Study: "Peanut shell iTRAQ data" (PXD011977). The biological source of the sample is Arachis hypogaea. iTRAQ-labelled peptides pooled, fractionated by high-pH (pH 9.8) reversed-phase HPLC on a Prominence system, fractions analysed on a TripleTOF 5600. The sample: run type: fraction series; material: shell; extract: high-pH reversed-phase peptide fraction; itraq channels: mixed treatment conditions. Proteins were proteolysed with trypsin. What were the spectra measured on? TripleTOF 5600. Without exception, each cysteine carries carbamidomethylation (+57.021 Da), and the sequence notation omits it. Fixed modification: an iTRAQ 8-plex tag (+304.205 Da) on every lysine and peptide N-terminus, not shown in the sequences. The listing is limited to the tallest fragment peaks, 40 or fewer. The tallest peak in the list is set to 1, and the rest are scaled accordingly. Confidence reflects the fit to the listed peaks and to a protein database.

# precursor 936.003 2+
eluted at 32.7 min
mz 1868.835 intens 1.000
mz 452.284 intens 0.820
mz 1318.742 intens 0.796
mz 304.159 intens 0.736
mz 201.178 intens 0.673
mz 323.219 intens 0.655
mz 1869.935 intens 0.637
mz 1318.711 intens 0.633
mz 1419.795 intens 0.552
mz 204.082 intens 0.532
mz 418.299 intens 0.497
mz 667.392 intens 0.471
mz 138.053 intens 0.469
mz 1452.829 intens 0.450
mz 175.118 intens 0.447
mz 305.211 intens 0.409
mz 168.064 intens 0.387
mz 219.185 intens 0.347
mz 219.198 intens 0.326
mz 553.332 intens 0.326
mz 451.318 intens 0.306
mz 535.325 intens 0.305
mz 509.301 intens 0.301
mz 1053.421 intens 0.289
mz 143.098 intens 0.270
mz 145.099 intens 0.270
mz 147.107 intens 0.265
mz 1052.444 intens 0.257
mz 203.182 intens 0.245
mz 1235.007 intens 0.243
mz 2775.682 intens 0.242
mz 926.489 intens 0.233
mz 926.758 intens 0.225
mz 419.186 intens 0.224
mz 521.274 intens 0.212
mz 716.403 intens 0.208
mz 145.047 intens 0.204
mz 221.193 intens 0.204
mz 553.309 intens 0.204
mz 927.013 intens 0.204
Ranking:
1) FTPTYLQSAGLNVR, 90%
PTMs: only the fixed ones
Chemical formula: C78[13C]7H135N22[15N]O24
Calculated monoisotopic mass: 1870.0256 Da
Explained intensity: 21%
Cleavages seen: 4 of 13
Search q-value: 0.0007
Organism: Arachis hypogaea
Measured neutral mass: 1869.991 Da
Order not fixed by the main ion series: P3-Q7, S8-V13
What each peak is: {"y(1) +R": 175.12, "y(7)": 716.40, "y(12)": 1318.71, "b(1) +F": 452.28, "b(2) +T": 553.33, "b(2)-H2O": 535.33, "p-H2O(2+)": 927.01, "whole tag": 305.21}